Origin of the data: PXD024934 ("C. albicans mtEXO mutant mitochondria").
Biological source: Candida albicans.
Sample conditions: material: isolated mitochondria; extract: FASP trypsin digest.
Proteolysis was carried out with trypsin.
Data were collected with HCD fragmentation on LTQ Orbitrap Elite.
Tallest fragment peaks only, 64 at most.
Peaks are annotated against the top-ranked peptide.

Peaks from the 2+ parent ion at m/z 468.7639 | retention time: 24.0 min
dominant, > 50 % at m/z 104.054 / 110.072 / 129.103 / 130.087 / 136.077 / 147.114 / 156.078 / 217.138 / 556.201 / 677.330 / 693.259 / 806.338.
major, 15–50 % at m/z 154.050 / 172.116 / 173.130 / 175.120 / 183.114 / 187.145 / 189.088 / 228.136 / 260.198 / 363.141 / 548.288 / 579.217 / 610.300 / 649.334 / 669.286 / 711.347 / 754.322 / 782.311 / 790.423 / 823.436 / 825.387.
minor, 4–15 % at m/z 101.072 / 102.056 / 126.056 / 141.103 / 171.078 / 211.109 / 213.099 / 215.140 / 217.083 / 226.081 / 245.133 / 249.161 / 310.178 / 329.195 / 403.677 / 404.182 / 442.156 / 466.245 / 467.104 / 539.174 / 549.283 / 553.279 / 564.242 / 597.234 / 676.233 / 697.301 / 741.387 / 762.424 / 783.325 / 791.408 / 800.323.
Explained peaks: y1 = 147.11, y2 = 260.20, y6 = 823.44, b4 = 548.29, b5 = 677.33, y1-H2O = 129.10, y1-NH3 = 130.09, a2 = 249.16, a5 = 649.33, int(YRDE) = 564.24, E immonium = 102.06, Y immonium = 136.08
Rank 1: IYRDEIK, fairly confident, 95%
Calculated monoisotopic mass: 935.5076 Da
Mass error: +6.0 ppm
Explained intensity: 31%
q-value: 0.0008
Protein match: Multifunctional fusion protein (PUT2, Q5AK46)
Species: Candida albicans
Likely co-fragmented peptide: LNTGSYQR (2+), giving y1 = 175.12, b2 = 228.14, y3 = 466.25, y4 = 553.28, y5 = 610.30, y6 = 711.35, y7 = 825.39